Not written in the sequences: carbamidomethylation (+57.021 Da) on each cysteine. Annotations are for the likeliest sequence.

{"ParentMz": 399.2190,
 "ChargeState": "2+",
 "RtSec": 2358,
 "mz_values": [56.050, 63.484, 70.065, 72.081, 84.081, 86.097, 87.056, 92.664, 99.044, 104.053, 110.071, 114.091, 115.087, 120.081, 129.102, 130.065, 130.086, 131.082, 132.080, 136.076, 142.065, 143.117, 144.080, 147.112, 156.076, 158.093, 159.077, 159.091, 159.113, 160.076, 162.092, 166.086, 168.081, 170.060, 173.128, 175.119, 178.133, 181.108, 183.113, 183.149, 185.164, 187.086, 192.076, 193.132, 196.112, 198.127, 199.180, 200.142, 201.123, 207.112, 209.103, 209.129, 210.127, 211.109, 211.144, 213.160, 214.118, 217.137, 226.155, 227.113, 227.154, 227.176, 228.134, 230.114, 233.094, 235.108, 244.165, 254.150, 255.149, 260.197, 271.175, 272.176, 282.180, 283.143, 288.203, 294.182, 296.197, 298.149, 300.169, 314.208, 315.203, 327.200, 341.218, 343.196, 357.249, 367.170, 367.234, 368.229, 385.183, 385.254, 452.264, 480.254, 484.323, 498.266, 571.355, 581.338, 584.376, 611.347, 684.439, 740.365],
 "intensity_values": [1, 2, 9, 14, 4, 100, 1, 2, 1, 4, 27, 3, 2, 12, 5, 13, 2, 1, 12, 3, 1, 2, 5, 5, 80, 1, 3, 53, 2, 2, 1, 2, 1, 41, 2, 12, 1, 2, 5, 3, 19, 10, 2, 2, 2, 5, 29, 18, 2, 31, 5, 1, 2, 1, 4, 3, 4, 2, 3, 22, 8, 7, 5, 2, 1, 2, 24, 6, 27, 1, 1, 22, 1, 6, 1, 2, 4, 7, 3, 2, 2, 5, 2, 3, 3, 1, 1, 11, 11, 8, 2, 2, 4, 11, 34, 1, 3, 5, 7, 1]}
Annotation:
* 156.076 = y1
* 227.113 = y2
* 298.149 = y3
* 385.183 = y4
* 498.266 = y5
* 611.347 = y6
* 300.169 = b2
* 209.103 = y2-H2O
* 367.170 = y4-H2O
* 480.254 = y5-H2O
* 272.176 = a2
* 385.254 = a3
* 131.082 = int(SA-CO)
* 159.077 = int(SA)
* 173.128 = int(LS-CO)
* 183.113 = int(LS-H2O)
* 199.180 = int(LL-CO)
* 201.123 = int(LS)
* 227.176 = int(LL)
* 230.114 = int(SAA)
* 296.197 = int(LLS-H2O)
* 314.208 = int(LLS)
* 343.196 = int(LSAA)
* 86.097 = Imm-L/I
* 110.071 = Imm-H
* 159.091 = Imm-W
Possible peptides:
- WLLSAAH 0.50
- WILSAAH 0.50

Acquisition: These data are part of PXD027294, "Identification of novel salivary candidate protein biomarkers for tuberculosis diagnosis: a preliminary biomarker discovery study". This sample is of Homo sapiens origin. Recorded for this sample: material: saliva. The digesting enzyme was trypsin. Instrument and fragmentation method: Q Exactive, HCD.